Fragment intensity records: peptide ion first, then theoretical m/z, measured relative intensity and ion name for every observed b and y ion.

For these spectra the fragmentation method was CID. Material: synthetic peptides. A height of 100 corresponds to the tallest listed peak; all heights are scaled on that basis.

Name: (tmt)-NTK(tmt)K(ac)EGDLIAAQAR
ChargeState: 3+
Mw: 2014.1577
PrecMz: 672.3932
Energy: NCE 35
mz: [344.213, 374.215, 401.763, 445.252, 486.816, 516.289, 551.337, 579.848, 607.330, 629.373, 637.361, 693.903, 742.457, 750.445, 785.964, 802.519, 821.482, 836.483, 857.484, 885.512, 914.505, 921.030, 1043.548, 1213.654]
relInt: [3, 1, 5, 5, 11, 10, 31, 6, 1, 10, 100, 29, 35, 25, 28, 1, 14, 10, 3, 15, 14, 9, 4, 2]
ion: ["b1", "y3", "b3(2+)", "y4", "b4(2+)", "y5", "b5(2+)", "b6(2+)", "y11(2+)", "y6", "b7(2+)", "b8(2+)", "y7", "b9(2+)", "b10(2+)", "b3", "b11(2+)", "y13(2+)", "y8", "b12(2+)", "y9", "b13(2+)", "y10", "y11"]

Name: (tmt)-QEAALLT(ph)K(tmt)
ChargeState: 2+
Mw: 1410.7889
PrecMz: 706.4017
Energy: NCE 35
mz: [358.229, 376.276, 463.270, 487.271, 527.791, 557.290, 558.308, 629.346, 670.374, 742.430, 783.458, 854.495, 855.514, 925.532, 1036.528, 1054.575]
relInt: [12, 100, 8, 28, 23, 11, 16, 38, 19, 26, 7, 8, 29, 16, 19, 11]
ion: ["b1", "y1", "y6(2+)", "b2", "y7(2+)", "y2", "b3", "b4", "y3", "b5", "y4", "y5", "b6", "y6", "b7", "y7"]

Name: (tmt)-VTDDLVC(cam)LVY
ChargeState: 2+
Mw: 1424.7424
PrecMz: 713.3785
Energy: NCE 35
mz: [554.264, 872.493, 1032.523, 1145.607]
relInt: [50, 100, 50, 75]
ion: ["y4", "b6", "b7", "b8"]

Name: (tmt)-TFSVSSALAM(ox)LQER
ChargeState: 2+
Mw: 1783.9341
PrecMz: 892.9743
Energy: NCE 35
mz: [304.162, 331.218, 432.220, 474.253, 478.286, 545.304, 565.318, 610.819, 654.335, 664.387, 692.340, 727.869, 751.419, 763.377, 838.451, 876.461, 909.488, 947.498, 1022.572, 1034.530, 1093.609, 1121.562, 1220.630, 1240.645, 1307.662, 1353.729, 1454.731, 1481.787, 1610.830]
relInt: [6, 34, 13, 2, 44, 24, 80, 1, 2, 84, 16, 6, 61, 34, 52, 22, 68, 26, 100, 31, 87, 88, 29, 23, 40, 13, 40, 7, 29]
ion: ["y2", "b1", "y3", "y8(2+)", "b2", "y4", "b3", "y11(2+)", "y12(2+)", "b4", "y5", "y13(2+)", "b5", "y6", "b6", "y7", "b7", "y8", "b8", "y9", "b9", "y10", "y11", "b10", "y12", "b11", "y13", "b12", "b13"]

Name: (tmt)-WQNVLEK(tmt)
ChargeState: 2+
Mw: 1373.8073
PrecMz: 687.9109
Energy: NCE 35
mz: [359.239, 376.276, 416.250, 505.318, 544.308, 618.402, 658.351, 717.471, 757.419, 831.514, 870.503, 959.572, 999.546]
relInt: [4, 100, 70, 57, 48, 100, 78, 34, 67, 70, 53, 78, 88]
ion: ["y4(2+)", "y1", "b1", "y2", "b2", "y3", "b3", "y4", "b4", "y5", "b5", "y6", "b6"]

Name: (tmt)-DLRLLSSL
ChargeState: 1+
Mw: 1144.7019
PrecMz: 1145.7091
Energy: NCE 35
mz: [614.382, 688.435, 801.519, 1014.615]
relInt: [1, 7, 100, 3]
ion: ["b3", "y6", "y7", "b7"]

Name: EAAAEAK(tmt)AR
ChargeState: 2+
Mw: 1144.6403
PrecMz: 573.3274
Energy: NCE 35
mz: [175.119, 201.087, 246.156, 272.124, 337.729, 343.161, 402.250, 437.769, 450.753, 472.204, 473.288, 486.272, 508.806, 543.241, 603.414, 674.451, 803.494, 874.531, 900.499, 945.568, 971.536]
relInt: [14, 8, 5, 8, 58, 4, 9, 15, 5, 7, 33, 7, 100, 38, 6, 15, 13, 11, 10, 7, 29]
ion: ["y1", "b2", "y2", "b3", "y4(2+)", "b4", "y5(2+)", "y6(2+)", "b7(2+)", "b5", "y7(2+)", "b8(2+)", "y8(2+)", "b6", "y3", "y4", "y5", "y6", "b7", "y7", "b8"]

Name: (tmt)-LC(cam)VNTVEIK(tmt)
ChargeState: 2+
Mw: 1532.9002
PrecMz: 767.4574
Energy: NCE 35
mz: [343.254, 359.239, 376.276, 489.360, 503.285, 602.353, 618.402, 716.396, 717.471, 817.444, 818.518, 916.512, 932.561, 1031.630, 1045.555, 1158.639, 1191.661]
relInt: [28, 1, 52, 62, 48, 29, 52, 38, 34, 35, 34, 39, 61, 33, 100, 41, 64]
ion: ["b1", "y4(2+)", "y1", "y2", "b2", "b3", "y3", "b4", "y4", "b5", "y5", "b6", "y6", "y7", "b7", "b8", "y8"]